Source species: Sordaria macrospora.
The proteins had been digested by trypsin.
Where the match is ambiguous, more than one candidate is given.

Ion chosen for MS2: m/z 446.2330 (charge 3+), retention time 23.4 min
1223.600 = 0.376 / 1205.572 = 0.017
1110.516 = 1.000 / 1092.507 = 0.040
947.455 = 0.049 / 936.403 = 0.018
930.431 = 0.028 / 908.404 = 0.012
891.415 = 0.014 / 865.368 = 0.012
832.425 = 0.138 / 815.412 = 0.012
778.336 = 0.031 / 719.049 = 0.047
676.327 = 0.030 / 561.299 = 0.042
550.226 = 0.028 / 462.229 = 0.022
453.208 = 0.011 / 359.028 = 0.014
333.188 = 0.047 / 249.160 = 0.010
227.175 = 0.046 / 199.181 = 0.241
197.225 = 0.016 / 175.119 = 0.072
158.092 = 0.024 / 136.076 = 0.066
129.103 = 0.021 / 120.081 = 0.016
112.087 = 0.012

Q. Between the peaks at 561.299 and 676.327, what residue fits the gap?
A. A difference of 115.028 is observed; it matches aspartate (D), residue mass 115.027.

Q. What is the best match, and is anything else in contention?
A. LLYDRDVESAR, almost certain, 99%

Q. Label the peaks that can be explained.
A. immonium R-NH3 (112.087), immonium Y (136.076), y1-NH3 (158.092), y1 (175.119), a2 (199.181), b2 (227.175), y3 (333.188), y4 (462.229), int. YDRD (550.226), y5 (561.299), y6 (676.327), y7 (832.425), y8-NH3 (930.431), y8 (947.455), y9-H2O (1092.507), y9 (1110.516), y10 (1223.600)